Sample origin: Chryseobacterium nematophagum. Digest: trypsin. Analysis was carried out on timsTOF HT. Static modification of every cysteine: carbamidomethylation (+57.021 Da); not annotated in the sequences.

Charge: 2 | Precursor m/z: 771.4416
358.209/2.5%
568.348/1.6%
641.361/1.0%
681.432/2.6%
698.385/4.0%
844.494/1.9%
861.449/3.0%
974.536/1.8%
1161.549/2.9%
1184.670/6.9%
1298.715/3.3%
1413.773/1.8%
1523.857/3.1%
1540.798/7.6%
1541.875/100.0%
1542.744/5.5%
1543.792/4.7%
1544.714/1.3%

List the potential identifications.
KTGAPIIYGPTAQPK, near certain, 99%

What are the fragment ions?
y6 = 641.361 | y7 = 698.385 | y8 = 861.449 | y9 = 974.536 | y11 = 1184.670 | y14 = 1413.773 | b4 = 358.209 | b6 = 568.348 | b7 = 681.432 | b8 = 844.494 | b13 = 1298.715 | parent = 1541.875

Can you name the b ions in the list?
b4, b6, b7, b8 and b13.